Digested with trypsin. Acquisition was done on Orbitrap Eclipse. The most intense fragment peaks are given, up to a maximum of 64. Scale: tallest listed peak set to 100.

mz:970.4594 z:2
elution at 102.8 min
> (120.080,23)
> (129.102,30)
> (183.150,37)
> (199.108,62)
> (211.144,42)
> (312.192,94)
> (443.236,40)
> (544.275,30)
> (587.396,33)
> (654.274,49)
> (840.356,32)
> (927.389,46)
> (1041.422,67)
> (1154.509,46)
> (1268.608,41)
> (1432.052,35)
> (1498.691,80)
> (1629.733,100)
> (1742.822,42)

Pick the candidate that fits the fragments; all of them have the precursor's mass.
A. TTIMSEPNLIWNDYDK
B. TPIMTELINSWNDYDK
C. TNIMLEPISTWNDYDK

TPIMTELINSWNDYDK, choice B.

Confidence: 0.99
Fragment annotation: 654.274 [y5]; 840.356 [y6]; 927.389 [y7]; 1041.422 [y8]; 1154.509 [y9]; 199.108 [b2]; 312.192 [b3]; 443.236 [b4]; 544.275 [b5]; 129.102 [y1-H2O]; 1498.691 [b13-NH3]; 183.150 [PI-CO internal]; 211.144 [PI internal]